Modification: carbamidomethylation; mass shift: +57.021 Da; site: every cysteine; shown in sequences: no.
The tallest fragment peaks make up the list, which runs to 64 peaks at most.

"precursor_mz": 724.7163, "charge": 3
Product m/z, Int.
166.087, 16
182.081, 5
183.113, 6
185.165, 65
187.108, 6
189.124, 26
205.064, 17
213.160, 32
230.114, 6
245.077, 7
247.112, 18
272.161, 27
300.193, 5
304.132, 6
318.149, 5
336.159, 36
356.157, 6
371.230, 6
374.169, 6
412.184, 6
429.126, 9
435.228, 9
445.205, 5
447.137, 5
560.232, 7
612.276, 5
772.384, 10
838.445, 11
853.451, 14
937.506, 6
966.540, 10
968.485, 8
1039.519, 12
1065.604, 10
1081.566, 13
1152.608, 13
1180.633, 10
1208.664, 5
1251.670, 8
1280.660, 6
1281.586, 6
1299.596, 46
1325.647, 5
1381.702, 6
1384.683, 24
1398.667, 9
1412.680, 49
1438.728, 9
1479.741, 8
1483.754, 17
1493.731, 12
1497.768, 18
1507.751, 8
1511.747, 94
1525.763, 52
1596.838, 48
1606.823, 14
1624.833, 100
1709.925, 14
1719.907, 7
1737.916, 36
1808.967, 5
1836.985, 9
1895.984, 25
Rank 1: IVSGTQADKPRDNEIIVM[Oxidation]GL (0.90)
Chemical formula: C92H158N26O32S
Theoretical neutral mass: 2171.1256 Da
Explained intensity: 62%
Cleavages seen: 8 of 19
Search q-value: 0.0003
Protein: Glutamate-rich WD repeat-containing protein 1 (grwd-1, Q9N393)
Neutral mass: 2171.127 Da
Marked peaks: 185.165 (a2+); 187.108 (int. VS); 189.124 (y2+); 205.064 (int. M[Oxidation]G); 213.160 (b2+); 230.114 (int. TQ); 247.112 (int. VM[Oxidation]); 272.161 (y3-CH4SO+); 300.193 (b3+); 304.132 (int. VM[Oxidation]G); 318.149 (y3-H2O+); 336.159 (y3+); 371.230 (y4-CH4SO+); 374.169 (int. SGTQ); 435.228 (y4+); 612.276 (int. PRDNE); 772.384 (b8+); 1208.664 (y11-CH4SO+); 1483.754 (a14+); 1493.731 (b14-H2O+); 1497.768 (y13-H2O+); 1511.747 (b14+); 1596.838 (a15+); 1606.823 (b15-H2O+); 1624.833 (b15+); 1709.925 (a16+); 1719.907 (b16-H2O+); 1737.916 (b16+); 1836.985 (b17+); 1895.984 (y18-CH4SO+)

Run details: This one is from Caenorhabditis elegans. Recorded for this sample: strain: syp-4::ha(ie29); gfp::cosa-1(meIs8); genotype: HA-tagged SYP-4, GFP-tagged COSA-1; material: meiotic nuclei from germline; time: young adult (48 hours after L1); medium: peptone-enriched nematode growth medium with E. coli OP50; treatment: bait: anti-HA antibody (SYP-4::HA); extract: anti-HA immunoprecipitation, in-gel digestion. The protease here was chymotrypsin.